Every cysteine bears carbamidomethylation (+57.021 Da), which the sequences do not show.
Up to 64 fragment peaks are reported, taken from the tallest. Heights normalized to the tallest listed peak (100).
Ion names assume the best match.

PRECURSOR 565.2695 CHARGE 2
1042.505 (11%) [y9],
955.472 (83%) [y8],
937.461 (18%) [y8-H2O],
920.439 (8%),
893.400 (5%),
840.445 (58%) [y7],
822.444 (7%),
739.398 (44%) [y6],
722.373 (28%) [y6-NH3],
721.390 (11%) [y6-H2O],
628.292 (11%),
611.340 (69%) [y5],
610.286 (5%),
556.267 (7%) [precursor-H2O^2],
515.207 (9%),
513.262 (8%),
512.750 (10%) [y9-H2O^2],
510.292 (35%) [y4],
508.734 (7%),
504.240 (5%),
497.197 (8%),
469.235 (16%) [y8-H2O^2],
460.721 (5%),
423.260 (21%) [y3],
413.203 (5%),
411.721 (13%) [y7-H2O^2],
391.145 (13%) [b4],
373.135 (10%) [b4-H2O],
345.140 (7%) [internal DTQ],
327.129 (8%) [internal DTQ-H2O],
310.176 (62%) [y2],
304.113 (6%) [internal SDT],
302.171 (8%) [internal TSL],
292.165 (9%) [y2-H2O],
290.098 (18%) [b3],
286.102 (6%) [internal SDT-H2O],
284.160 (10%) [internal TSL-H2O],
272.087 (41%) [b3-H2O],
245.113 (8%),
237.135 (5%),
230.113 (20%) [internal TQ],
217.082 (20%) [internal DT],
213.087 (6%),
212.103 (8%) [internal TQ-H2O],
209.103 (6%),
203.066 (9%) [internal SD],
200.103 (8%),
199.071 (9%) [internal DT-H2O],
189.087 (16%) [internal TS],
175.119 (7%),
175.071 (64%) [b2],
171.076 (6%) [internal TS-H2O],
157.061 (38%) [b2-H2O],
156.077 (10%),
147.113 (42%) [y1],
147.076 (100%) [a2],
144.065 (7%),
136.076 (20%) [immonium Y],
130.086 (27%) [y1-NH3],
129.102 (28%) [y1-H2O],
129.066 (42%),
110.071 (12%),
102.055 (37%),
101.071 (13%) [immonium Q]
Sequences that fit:
  SSDTQTSLYK - 99%
Mods: none | Calculated mass: 1128.5299 Da | Share of listed intensity explained: 82% | Bond coverage: 9 of 9 | Species: Homo sapiens | Stretches of unproven order: none

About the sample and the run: The origin of the sample is Homo sapiens. Sample details: method: Q Exactive, LC-MS/MS. The method of fragmentation was HCD.